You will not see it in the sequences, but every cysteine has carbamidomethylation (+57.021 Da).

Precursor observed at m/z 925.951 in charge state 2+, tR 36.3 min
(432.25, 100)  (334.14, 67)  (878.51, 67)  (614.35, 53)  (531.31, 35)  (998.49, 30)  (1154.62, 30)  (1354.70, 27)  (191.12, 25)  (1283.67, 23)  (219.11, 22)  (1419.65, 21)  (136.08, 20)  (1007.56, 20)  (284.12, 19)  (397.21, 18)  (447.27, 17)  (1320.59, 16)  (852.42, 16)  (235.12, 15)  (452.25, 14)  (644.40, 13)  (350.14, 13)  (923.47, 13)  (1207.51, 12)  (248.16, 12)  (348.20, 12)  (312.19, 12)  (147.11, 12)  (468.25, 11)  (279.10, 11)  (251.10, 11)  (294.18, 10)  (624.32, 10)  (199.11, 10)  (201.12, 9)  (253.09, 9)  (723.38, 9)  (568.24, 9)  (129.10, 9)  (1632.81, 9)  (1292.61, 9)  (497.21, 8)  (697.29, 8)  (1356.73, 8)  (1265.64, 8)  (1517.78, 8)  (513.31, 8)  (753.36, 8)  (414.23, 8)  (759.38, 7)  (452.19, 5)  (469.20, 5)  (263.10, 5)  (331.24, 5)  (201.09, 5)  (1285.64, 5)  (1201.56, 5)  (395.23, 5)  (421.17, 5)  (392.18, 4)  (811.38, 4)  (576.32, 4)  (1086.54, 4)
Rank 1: AFDYAEFEPHIVPSTK - very high
Modifications: none; Molecular formula: C87H123N19O26; Theoretical neutral mass: 1849.8887 Da; Intensity explained: 67%; Source protein: Surfeit locus protein 2 (SURF2, Q15527); Location: 61-76; Organism: Homo sapiens
Assigned peaks: y1-H2O (129.10), Y immonium (136.08), y1 (147.11), a2 (191.12), int(AE) (201.09), b2 (219.11), int(PH) (235.12), y2 (248.16), int(DY-CO) (251.10), int(FD) (263.10), int(DY) (279.10), b3 (334.14), int(PHI) (348.20), int(DYA) (350.14), y4-H2O (414.23), y4 (432.25), b4 (497.21), y5-H2O (513.31), y5 (531.31), b5 (568.24), y6 (644.40), b6 (697.29), y13^2+ (759.38), y8 (878.51), y9 (1007.56), y10 (1154.62), b10 (1207.51), y11-H2O (1265.64), y11 (1283.67), b11 (1320.59), y12 (1354.70), b12 (1419.65), y13 (1517.78), y14 (1632.81)

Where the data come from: This sample is of Homo sapiens origin. Sample conditions: run type: fraction series; strain: Hep3B; material: cells; health: hepatocellular carcinoma; method: Q Exactive, data-dependent LC-MS/MS; fraction: fraction 5. MS/MS fragmentation: HCD.